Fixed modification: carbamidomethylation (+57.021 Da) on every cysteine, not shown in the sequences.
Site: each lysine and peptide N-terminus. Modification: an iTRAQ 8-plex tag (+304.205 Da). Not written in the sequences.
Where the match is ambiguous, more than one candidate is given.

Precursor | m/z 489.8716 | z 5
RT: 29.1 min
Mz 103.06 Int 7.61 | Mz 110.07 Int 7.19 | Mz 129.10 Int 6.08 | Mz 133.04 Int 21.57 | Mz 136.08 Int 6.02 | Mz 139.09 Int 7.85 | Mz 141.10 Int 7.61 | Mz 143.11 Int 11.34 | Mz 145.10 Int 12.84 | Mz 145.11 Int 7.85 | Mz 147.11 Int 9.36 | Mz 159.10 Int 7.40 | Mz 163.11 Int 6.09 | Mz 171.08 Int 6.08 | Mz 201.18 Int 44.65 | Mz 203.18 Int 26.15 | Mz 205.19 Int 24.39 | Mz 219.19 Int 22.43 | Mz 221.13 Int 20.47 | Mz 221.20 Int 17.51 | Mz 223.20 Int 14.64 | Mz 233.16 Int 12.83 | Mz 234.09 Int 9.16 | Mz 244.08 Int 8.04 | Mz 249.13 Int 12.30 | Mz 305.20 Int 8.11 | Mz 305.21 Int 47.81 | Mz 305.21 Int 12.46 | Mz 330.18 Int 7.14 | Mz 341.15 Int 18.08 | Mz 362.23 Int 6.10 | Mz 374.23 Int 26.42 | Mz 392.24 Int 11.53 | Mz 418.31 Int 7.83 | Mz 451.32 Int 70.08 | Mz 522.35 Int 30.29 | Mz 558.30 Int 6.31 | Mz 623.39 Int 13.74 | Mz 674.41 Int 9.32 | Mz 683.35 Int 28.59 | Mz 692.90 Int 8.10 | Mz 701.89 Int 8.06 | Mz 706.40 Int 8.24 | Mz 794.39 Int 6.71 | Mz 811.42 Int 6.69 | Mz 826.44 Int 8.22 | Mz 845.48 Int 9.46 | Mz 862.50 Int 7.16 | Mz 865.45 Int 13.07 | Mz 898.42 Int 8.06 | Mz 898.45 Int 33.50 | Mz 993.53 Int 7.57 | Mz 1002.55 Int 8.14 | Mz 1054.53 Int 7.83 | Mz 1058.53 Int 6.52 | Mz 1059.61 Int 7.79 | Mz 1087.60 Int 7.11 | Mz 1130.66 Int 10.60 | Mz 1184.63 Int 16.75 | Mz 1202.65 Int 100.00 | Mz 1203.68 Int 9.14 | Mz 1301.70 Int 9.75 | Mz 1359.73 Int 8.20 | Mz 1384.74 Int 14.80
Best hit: SQSVRPGADVTFICTAK (almost certain, 99%)
Chemical formula: C92[13C]14H177N29[15N]2O32S
Explained intensity: 41%
Cleavages seen: 10 of 16
Protein's organism: Felis catus
Neutral mass: 2444.322 Da
Peak identities:
imm. C(cam) 133.04
tag ion 305.21
int(PGAD) 341.15
b1 392.24
y1 451.32
y2 522.35
y3 623.39
b11^2+ 701.89
b4 706.40
b5-17 845.48
b5 862.50
b8 1087.60
b9-18 1184.63
b9 1202.65
b10 1301.70
b11-18 1384.74

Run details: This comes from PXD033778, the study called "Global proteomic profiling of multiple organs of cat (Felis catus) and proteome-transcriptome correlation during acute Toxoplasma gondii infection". This one is from Felis catus. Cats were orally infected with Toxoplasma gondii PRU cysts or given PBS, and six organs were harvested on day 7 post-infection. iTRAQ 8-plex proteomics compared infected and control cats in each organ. Recorded for this sample: time: 7 days post-infection. Enzyme used for proteolysis: trypsin. Instrument used: TripleTOF 5600.